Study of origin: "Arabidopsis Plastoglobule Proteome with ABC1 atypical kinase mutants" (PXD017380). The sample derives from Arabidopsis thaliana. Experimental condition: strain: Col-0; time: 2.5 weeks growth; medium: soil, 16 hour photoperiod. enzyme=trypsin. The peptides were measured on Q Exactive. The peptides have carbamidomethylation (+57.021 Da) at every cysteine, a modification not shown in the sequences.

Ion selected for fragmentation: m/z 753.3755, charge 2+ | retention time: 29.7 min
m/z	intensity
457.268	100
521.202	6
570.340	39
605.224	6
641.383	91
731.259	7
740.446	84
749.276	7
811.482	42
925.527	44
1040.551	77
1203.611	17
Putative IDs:
#1 GSTGYDNAVALPAGGR: probable, 90%
Formula: C63H100N20O23
Precursor error: +6.3 ppm
Backbone bonds with an ion: 7 of 15
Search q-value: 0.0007
Precursor neutral mass: 1504.736 Da
Termini: one end was not made by the enzyme
Annotation:
457.268	100	?
521.202	6	?
570.340	39	y6
605.224	6	?
641.383	91	y7
731.259	7	?
740.446	84	y8
749.276	7	b8-NH3
811.482	42	y9
925.527	44	y10
1040.551	77	y11
1203.611	17	y12